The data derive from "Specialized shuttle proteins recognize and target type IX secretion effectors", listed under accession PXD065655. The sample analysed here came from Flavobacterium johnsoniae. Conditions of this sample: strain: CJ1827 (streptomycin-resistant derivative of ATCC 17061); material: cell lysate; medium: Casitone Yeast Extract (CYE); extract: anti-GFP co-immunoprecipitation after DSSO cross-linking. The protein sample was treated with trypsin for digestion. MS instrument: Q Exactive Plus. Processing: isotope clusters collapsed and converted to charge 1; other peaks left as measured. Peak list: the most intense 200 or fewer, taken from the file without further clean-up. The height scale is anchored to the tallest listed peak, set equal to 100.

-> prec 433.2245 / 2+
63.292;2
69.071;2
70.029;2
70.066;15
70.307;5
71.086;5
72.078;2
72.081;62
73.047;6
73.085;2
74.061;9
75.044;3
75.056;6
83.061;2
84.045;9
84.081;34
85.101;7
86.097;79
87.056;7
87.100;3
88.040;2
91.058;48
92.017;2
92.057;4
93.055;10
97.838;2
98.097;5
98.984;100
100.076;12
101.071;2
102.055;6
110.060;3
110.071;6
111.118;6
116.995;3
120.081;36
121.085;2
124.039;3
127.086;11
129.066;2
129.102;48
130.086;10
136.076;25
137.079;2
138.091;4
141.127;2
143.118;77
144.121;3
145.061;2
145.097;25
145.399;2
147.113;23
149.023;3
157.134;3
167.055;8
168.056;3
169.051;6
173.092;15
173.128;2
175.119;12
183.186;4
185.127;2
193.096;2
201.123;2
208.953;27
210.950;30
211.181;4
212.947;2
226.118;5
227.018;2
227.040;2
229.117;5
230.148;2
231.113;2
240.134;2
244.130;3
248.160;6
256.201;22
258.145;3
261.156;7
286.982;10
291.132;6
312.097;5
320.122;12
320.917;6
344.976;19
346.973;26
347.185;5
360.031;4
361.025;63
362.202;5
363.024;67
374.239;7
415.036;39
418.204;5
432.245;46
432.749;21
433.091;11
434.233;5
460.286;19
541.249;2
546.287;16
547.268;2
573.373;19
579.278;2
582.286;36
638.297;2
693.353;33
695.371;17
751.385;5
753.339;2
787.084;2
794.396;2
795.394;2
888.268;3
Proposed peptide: ATFD(cam)LNK
Probability correct: 75%
Lower-ranked matches: none of these (25%)
Ion assignments:
* 147.11 = y1
* 261.16 = y2
* 374.24 = y3
* 546.29 = y4
* 693.35 = y5
* 347.19 = y5++
* 794.40 = y6
* 173.09 = b2
* 129.10 = y1-H2O
* 130.09 = y1-NH3
* 244.13 = y2-NH3
* 145.10 = a2
* 74.06 = Imm-T
* 84.08 = Imm-K-NH3
* 86.10 = Imm-L/I
* 87.06 = Imm-N
* 120.08 = Imm-F
* 87.10 = Imm-L/I isotope
* 121.09 = Imm-F isotope